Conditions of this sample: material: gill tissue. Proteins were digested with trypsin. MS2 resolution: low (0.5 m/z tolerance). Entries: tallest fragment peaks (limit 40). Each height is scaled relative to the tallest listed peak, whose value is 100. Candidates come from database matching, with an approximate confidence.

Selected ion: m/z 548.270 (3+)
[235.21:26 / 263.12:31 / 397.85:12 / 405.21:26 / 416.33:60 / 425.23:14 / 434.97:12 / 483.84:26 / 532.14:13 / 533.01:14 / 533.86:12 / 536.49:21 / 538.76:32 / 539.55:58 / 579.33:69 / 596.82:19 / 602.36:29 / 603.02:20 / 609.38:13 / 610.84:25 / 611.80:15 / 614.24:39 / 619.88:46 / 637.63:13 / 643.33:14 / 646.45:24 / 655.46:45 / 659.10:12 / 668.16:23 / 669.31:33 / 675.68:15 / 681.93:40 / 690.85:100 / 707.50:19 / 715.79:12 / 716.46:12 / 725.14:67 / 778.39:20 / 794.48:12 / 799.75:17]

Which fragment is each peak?
416.33: y4; 579.33: y5; 707.50: y6; 794.48: y7; 397.85: y7^2+; 619.88: y11^2+; 655.46: y12^2+; 690.85: y13^2+; 263.12: b2; 405.21: b4; 778.39: b7; 425.23: b8^2+; 533.01: b10^2+; 614.24: b11^2+; 235.21: a2

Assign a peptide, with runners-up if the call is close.
DFAAPYIASQYPGSR
Confidence: 0.99
Alternatives: none close

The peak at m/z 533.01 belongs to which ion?
At m/z 533.01 the ion is b10^2+, which denotes the first 10 residues (DFAAPYIASQ), charge 2+.

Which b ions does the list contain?
b2, b4, b7, b8, b10 and b11.